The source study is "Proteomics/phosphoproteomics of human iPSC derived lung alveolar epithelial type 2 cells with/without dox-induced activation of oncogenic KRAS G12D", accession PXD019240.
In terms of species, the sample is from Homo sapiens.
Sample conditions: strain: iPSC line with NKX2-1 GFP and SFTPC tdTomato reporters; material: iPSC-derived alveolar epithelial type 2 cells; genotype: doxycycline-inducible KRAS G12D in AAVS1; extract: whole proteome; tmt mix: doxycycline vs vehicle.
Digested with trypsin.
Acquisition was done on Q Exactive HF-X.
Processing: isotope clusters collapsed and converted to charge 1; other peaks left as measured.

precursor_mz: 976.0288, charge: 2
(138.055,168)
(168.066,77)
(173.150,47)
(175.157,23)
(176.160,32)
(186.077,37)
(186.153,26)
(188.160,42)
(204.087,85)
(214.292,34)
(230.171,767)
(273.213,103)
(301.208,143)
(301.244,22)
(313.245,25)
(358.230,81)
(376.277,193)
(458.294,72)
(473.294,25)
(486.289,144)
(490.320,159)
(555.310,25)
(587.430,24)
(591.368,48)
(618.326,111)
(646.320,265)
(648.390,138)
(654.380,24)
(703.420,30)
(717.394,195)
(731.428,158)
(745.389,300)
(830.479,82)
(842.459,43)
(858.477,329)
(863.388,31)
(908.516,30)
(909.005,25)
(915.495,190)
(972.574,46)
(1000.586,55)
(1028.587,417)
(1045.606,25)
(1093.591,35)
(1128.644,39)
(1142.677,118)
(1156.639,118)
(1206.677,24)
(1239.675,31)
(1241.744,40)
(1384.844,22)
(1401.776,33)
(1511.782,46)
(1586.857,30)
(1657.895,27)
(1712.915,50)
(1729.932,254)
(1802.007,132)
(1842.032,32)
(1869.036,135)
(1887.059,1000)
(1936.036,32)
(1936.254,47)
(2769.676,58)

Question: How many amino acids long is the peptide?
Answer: A total of 14 residues.

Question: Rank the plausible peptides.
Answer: {"(tmt)-AGQC(cam)VIGLQM(ox)GTNK(tmt)": "99%"}

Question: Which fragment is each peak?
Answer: 230.17 = tag ion | 273.21 = a1 | 301.21 = b1 | 358.23 = b2 | 376.28 = y1 | 458.29 = a3 | 473.29 = y2-17 | 486.29 = b3 | 490.32 = y2 | 591.37 = y3 | 618.33 = a4 | 646.32 = b4 | 648.39 = y4 | 717.39 = a5 | 731.43 = y5-64 | 745.39 = b5 | 830.48 = a6 | 858.48 = b6 | 915.50 = b7 | 972.57 = y7-64 | 1000.59 = a8 | 1028.59 = b8 | 1093.59 = y8 | 1128.64 = a9 | 1142.68 = y9-64 | 1156.64 = b9 | 1206.68 = y9 | 1239.68 = b10-64 | 1241.74 = y10-64 | 1401.78 = y11-64 | 1511.78 = b13-64 | 1586.86 = y13-64